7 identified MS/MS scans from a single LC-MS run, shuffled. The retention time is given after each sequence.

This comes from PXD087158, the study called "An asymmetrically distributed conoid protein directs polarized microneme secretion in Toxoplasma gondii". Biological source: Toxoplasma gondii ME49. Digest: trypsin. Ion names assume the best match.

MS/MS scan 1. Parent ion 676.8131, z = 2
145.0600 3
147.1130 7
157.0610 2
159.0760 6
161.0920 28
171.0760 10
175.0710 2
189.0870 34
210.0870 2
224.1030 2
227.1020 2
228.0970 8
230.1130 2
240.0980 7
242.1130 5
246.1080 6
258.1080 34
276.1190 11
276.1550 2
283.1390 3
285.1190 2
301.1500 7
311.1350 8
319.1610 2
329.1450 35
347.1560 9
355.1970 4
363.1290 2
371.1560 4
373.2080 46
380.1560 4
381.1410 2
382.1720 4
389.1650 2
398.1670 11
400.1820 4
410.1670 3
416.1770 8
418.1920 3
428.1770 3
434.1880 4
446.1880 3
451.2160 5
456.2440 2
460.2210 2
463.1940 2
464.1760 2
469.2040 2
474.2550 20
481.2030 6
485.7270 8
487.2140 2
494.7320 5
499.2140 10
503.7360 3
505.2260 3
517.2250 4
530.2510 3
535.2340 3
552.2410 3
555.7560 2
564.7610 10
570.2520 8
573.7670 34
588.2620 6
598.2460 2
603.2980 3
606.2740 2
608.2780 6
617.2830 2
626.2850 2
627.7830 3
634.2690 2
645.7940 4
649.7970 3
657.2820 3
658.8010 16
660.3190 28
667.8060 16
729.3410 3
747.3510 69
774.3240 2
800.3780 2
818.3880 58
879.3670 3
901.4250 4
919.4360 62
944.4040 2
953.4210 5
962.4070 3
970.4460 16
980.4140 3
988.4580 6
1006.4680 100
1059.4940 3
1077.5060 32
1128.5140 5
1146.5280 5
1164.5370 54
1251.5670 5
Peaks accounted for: 1006.4680 [y10], 747.3510 [y7], 919.4360 [y9], 818.3880 [y8], 1164.5370 [y12], 373.2080 [y3], 329.1450 [b4-H2O], 189.0870 [b2], 258.1080 [b3-H2O], 573.7670 [y12-H2O^2], 1077.5060 [y11], 660.3190 [y6], 161.0920 [a2], 474.2550 [y4], 667.8060 [precursor-H2O^2], 276.1190 [b3], 171.0760 [b2-H2O], 347.1560 [b4], 228.0970 [internal SSA-H2O], 416.1770 [b5-H2O], 147.1130 [y1], 159.0760 [internal SA], 988.4580 [y10-H2O], 246.1080 [internal SSA], 588.2620 [b7-H2O], 1251.5670 [y13], 494.7320 [y10-H2O^2], 451.2160 [y9-H2O^2], 1146.5280 [y12-H2O], 434.1880 [b5], 355.1970 [y3-H2O], 517.2250 [b6-H2O], 901.4250 [y9-H2O], 729.3410 [y7-H2O], 530.2510 [y11-H2O^2], 962.4070 [b11-H2O], 1059.4940 [y11-H2O], 503.7360 [y10^2], 603.2980 [y5], 980.4140 [b11], 535.2340 [b6], 879.3670 [b10], 145.0600 [internal SG], 319.1610 [a4], 175.0710 [internal SS], 800.3780 [y8-H2O], 606.2740 [b7], 460.2210 [y9^2], 276.1550 [y2], 157.0610 [internal SS-H2O], 617.2830 [y13-H2O^2], 227.1020 [internal PE], 626.2850 [y13^2], 456.2440 [y4-H2O]
Candidates, best first:
1) TSSASTASGETPEK (0.99)
tR = 9.4 min

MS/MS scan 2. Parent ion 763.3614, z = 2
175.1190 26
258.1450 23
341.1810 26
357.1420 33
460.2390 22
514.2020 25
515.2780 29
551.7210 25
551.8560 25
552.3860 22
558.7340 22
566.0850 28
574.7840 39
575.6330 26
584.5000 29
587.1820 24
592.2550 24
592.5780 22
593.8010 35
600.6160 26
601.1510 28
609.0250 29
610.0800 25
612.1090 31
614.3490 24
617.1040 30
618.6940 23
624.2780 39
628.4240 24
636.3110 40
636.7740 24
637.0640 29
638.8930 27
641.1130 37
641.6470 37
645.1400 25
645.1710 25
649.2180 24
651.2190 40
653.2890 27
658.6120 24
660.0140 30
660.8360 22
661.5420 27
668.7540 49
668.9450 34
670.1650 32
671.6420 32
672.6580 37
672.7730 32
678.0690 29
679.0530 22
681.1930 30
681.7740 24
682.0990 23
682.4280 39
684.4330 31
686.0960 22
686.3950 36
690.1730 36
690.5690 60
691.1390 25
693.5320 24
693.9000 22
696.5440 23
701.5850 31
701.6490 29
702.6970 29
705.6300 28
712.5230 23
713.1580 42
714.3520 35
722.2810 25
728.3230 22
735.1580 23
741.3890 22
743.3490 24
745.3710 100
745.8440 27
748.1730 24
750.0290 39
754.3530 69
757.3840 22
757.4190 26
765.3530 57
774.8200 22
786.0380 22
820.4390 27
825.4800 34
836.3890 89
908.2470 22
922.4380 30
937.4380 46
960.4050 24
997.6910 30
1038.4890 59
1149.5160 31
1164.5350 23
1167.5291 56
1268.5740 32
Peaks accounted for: 836.3890 [y7], 754.3530 [precursor-H2O^2], 1038.4890 [y9], 765.3530 [y6], 1167.5291 [y10], 937.4380 [y8], 636.3110 [y5], 1268.5740 [y11], 1149.5160 [y10-H2O], 341.1810 [b4-H2O], 175.1190 [y1], 258.1450 [b3]
Candidates, best first:
1) IGSTETTAEFANER (0.99)
tR = 29.6 min

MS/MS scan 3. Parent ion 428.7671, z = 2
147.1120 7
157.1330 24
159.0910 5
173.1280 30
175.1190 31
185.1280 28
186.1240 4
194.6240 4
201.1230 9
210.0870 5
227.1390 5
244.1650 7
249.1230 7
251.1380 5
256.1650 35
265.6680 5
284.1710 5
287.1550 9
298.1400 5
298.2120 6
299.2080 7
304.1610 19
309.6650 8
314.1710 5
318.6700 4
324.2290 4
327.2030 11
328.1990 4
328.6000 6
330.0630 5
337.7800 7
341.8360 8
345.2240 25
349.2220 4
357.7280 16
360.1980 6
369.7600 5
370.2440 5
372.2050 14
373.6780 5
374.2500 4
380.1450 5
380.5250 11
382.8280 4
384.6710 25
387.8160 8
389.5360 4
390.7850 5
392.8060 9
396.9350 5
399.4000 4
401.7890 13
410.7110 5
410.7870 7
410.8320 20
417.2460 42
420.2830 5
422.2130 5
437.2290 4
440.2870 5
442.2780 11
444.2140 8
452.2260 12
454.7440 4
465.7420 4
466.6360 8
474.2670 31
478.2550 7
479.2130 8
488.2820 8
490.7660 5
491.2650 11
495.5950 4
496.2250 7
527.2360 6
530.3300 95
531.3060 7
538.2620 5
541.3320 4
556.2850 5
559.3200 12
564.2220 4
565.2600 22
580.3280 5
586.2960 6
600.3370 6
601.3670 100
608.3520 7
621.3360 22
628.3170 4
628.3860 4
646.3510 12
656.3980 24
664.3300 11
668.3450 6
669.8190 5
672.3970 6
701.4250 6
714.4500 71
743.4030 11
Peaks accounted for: 601.3670 [y5], 530.3300 [y4], 714.4500 [y6], 417.2460 [y3], 256.1650 [b3], 175.1190 [y1], 304.1610 [y2], 357.7280 [y6^2], 327.2030 [b4], 299.2080 [a4], 298.2120 [internal LAL], 265.6680 [y4^2], 440.2870 [b5]
Candidates, best first:
1) AALALIER (0.99)
tR = 37.1 min

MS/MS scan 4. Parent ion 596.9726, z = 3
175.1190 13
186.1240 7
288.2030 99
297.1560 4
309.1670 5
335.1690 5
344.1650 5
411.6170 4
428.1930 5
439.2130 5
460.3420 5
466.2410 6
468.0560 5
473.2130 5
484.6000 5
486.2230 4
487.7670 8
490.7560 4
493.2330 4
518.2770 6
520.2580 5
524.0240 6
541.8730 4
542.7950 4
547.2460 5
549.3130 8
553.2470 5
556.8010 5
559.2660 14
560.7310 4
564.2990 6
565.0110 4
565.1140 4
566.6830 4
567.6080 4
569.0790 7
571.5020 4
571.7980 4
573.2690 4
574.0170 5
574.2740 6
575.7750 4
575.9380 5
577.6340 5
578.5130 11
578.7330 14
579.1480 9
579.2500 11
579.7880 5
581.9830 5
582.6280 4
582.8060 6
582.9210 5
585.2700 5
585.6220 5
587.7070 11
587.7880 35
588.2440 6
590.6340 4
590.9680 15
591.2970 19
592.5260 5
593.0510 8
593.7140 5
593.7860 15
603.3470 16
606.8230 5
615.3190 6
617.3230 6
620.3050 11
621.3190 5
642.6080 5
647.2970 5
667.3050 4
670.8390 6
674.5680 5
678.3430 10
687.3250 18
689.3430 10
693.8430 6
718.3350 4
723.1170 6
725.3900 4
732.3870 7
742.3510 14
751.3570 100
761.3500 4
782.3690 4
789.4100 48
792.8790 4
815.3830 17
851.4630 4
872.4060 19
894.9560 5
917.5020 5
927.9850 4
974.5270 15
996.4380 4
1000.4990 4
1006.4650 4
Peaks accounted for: 751.3570 [b14^2], 288.2030 [y2], 789.4100 [y7], 591.2970 [precursor-NH3^3], 872.4060 [b8], 687.3250 [b6], 815.3830 [b7], 603.3470 [y5], 974.5270 [y9], 590.9680 [precursor-H2O^3], 593.7860 [b11^2], 742.3510 [b14-H2O^2], 559.2660 [b5], 175.1190 [y1], 678.3430 [y13-NH3^2], 487.7670 [y9^2], 732.3870 [y6], 186.1240 [internal GK], 693.8430 [b13^2], 606.8230 [y11-H2O^2], 520.2580 [b10-H2O^2], 344.1650 [b6^2], 585.2700 [b11-NH3^2], 917.5020 [y8], 894.9560 [precursor^2], 428.1930 [b8-NH3^2], 1000.4990 [b9], 542.7950 [y10-H2O^2]
Candidates, best first:
1) MREAAQQGKGESLDLR (0.99)
tR = 16.4 min

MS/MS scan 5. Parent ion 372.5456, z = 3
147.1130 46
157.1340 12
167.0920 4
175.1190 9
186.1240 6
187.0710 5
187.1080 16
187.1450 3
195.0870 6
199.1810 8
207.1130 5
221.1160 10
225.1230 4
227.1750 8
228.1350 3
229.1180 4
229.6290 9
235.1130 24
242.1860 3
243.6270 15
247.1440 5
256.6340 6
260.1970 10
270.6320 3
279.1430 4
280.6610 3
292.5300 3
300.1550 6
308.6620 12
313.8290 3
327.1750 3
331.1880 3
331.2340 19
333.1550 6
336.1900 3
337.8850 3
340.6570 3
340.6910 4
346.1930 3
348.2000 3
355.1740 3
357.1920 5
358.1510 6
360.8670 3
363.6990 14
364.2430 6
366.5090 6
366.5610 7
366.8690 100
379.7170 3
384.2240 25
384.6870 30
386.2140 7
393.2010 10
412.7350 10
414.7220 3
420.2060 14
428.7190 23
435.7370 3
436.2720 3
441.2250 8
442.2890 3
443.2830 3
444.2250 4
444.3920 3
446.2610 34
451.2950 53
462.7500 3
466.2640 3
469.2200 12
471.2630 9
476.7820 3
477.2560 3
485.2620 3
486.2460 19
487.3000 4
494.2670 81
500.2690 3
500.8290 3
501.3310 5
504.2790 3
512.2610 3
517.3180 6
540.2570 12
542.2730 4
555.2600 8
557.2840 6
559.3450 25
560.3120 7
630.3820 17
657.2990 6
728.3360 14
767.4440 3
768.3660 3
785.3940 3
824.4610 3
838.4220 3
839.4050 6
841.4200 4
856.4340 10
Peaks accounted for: 366.8690 [precursor-NH3^3], 494.2670 [y9^2], 147.1130 [y1], 446.2610 [y4], 384.6870 [b7-NH3^2], 559.3450 [y5], 384.2240 [y7^2], 235.1130 [b4-NH3^2], 428.7190 [b8^2], 331.2340 [y3], 486.2460 [b4], 630.3820 [y6], 243.6270 [b4^2], 420.2060 [b8-NH3^2], 469.2200 [b4-NH3], 540.2570 [b5-NH3], 412.7350 [y8^2], 393.2010 [b7^2], 856.4340 [b8], 260.1970 [y2], 557.2840 [b5], 839.4050 [b8-NH3], 300.1550 [internal ALD], 195.0870 [internal GH], 358.1510 [internal YGH], 187.0710 [internal DA], 229.1180 [internal LD], 167.0920 [internal GH-CO], 279.1430 [b5^2], 242.1860 [y2-H2O], 838.4220 [b8-H2O], 824.4610 [y8], 785.3940 [b7], 485.2620 [b9^2], 768.3660 [b7-NH3], 767.4440 [y7], 270.6320 [b5-NH3^2], 327.1750 [b6-NH3^2]
Candidates, best first:
1) KYGHALDALK (0.99)
tR = 15.2 min

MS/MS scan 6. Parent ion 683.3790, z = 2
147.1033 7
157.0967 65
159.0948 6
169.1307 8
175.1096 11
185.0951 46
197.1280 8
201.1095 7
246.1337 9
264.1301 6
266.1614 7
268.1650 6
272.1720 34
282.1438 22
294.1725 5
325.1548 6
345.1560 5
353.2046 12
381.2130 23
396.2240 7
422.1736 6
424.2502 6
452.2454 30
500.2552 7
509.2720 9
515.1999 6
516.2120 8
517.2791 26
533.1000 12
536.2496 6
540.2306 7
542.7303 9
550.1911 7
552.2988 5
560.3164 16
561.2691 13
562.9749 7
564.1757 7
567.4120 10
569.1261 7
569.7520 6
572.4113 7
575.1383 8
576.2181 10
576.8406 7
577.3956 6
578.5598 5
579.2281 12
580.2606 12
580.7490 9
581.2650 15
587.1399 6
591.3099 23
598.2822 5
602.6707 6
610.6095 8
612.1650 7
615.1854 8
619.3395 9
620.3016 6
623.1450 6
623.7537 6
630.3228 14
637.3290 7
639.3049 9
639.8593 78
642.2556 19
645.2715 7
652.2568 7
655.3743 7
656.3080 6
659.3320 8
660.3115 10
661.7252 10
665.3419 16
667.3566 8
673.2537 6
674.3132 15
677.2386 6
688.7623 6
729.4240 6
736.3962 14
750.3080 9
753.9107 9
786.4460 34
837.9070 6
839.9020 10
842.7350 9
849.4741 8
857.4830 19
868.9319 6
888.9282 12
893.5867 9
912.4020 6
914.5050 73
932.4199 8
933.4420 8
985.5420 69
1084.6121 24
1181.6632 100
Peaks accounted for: 1181.6632 [y13], 639.8593 [y14^2], 914.5050 [y10], 985.5420 [y11], 157.0967 [a2], 786.4460 [y8], 452.2454 [b5], 1084.6121 [y12], 381.2130 [b4], 282.1438 [b3], 857.4830 [y9], 736.3962 [b9], 509.2720 [b6], 849.4741 [b10], 197.1280 [internal PV], 396.2240 [internal PVAGA], 637.3290 [b8], 729.4240 [y7], 268.1650 [internal PVA]
Candidates, best first:
1) SPPVAGAGVLPASSR (0.99)
tR = 33.8 min

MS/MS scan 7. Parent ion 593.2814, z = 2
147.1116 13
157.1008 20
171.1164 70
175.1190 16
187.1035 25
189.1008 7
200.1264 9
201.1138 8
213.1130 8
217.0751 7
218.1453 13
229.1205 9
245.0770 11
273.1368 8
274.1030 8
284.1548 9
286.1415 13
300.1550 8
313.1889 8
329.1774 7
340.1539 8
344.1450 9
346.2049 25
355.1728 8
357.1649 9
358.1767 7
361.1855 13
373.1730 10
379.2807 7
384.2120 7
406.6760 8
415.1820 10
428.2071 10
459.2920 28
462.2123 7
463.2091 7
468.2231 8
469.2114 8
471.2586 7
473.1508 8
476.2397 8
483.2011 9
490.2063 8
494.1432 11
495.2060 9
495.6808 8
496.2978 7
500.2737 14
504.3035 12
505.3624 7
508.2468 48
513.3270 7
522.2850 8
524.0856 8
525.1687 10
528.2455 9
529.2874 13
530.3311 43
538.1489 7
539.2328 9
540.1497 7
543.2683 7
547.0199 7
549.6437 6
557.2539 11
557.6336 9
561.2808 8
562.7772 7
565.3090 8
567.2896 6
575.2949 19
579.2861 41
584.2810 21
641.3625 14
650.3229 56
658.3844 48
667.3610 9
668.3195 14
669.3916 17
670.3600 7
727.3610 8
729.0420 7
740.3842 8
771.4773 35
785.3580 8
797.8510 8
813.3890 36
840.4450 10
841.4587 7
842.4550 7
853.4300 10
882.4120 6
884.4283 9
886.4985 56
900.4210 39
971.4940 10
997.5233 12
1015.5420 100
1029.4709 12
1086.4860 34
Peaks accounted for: 650.3229 [y6], 508.2468 [y4], 579.2861 [y5], 900.4210 [y8], 813.3890 [y7], 1086.4860 [y10], 584.2810 [precursor-H2O^2], 175.1190 [y1], 286.1415 [b3], 361.1855 [y3], 1029.4709 [y9], 373.1730 [b4], 561.2808 [y5-H2O], 274.1030 [internal GES], 882.4120 [y8-H2O]
Candidates, best first:
1) VGESYAAFADR (0.99)
Likely also present: AVEDLQALQAK (2+), giving 147.1116 [y1], 300.1550 [b3], 415.1820 [b4], 459.2920 [y4], 530.3311 [y5], 658.3844 [y6], 727.3610 [b7], 771.4773 [y7], 840.4450 [b8], 886.4985 [y8], 1015.5420 [y9]
tR = 34.4 min